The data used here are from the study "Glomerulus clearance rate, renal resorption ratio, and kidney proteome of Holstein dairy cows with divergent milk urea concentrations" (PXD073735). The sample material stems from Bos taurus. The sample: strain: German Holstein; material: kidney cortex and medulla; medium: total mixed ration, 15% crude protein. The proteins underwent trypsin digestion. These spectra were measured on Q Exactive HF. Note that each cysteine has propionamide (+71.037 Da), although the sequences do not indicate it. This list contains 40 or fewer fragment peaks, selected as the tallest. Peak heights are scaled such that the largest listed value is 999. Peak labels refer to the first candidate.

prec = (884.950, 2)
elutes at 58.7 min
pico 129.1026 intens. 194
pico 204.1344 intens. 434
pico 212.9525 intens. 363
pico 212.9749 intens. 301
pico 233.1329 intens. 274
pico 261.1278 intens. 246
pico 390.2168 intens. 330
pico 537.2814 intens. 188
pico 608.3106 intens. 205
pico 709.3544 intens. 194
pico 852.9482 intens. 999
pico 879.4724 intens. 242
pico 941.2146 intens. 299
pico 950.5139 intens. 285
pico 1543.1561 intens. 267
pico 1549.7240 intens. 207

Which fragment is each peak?
m/z 204.1344: y2 +GK
m/z 390.2168: y3 +W
m/z 537.2814: y4 +F
m/z 608.3106: y5 +A
m/z 709.3544: y6 +T
m/z 879.4724: y8 +AV
m/z 950.5139: y9 +A
m/z 261.1278: b2 +M[Oxidation]L
m/z 129.1026: y1-H2O
m/z 233.1329: a2
m/z 852.9482: p-CH4SO++

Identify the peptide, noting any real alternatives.
M[Oxidation]LTAEEKAAVTAFWGK
ID confidence: 99%
Runners-up: none found

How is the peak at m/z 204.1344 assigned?
The ion y2 accounts for m/z 204.1344: the last 2 residues (GK), charge 1+.

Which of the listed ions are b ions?
b2.

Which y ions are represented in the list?
y2, y3, y4, y5, y6, y8 and y9.